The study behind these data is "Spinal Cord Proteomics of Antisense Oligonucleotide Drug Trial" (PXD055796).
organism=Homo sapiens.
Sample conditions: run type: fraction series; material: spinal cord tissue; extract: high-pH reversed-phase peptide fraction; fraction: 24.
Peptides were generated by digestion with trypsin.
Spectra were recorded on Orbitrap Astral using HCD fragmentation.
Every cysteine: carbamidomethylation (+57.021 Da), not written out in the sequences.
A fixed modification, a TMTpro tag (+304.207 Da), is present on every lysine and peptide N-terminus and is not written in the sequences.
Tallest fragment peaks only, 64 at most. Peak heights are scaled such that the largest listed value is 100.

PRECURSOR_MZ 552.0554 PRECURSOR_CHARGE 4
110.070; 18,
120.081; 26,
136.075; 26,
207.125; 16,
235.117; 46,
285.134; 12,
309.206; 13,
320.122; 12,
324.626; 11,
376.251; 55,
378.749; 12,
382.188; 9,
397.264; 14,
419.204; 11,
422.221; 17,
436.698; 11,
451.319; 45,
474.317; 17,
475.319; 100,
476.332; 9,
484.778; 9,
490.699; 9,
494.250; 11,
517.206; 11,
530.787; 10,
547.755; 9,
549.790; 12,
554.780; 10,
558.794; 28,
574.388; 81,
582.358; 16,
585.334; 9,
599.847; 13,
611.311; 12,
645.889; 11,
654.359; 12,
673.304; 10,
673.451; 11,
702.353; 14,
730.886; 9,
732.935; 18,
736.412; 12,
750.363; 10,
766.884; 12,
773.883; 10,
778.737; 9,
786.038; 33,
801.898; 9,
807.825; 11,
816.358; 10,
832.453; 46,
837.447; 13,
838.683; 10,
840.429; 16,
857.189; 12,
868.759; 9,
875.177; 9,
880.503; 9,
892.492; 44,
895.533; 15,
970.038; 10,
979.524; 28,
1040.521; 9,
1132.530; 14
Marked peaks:
mz,ion
451.319,y1+ +K
582.358,y2+ +M
832.453,y4+ +SY
979.524,y5+ +F
558.794,y6++ +H
766.884,y10++
376.251,b1+ +A
475.319,b2+ +V
574.388,b3+ +V
673.451,b4+ +V
549.790,y6-H2O++
207.125,internal PH-CO
235.117,internal PH
285.134,internal HF
320.122,internal GFD
382.188,internal PHF
110.070,immonium H
120.081,immonium F
136.075,immonium Y
Match: AVVVGFDPHFSYMK, high
Mods: only the fixed ones
Elemental formula: C92[13C]14H159N19[15N]4O25S
Theoretical neutral mass: 2204.1949 Da
Precursor mass error: -1.1 ppm
Share of listed intensity explained: 51%
Cleavages seen: 9 of 13
Residues the ladder does not order: G5-P8, S11-Y12